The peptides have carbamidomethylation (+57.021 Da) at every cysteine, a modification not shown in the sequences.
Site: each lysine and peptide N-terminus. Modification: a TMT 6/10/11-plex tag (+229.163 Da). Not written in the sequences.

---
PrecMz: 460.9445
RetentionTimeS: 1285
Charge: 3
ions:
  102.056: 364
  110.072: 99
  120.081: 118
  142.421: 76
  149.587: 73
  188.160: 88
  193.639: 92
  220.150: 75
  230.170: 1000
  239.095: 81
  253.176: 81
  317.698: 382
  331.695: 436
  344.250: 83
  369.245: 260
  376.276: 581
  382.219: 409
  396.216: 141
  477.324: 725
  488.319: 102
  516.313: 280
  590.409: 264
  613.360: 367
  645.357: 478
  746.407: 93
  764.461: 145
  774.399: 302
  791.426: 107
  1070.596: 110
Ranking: {"RFEEITK": 0.99}
Bond coverage: 5 of 6 | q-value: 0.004 | Neutral mass: 1379.812 Da | Order not shown by the fragments: F2-E3
Fragment annotation:
y1 376.28
y2 477.32
y3 590.41
b1^2 193.64
b3^2 331.70
b4 791.43
b4^2 396.22
b2-17 516.31
b3-17 645.36
b4-17 774.40
imm. E 102.06
imm. F 120.08
cleaved tag 230.17

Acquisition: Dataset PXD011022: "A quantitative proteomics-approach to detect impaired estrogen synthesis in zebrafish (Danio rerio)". Organism of origin: Danio rerio. Recorded for this sample: material: liver; time: 21 days exposure. Digested with trypsin. Instrument used: Q Exactive.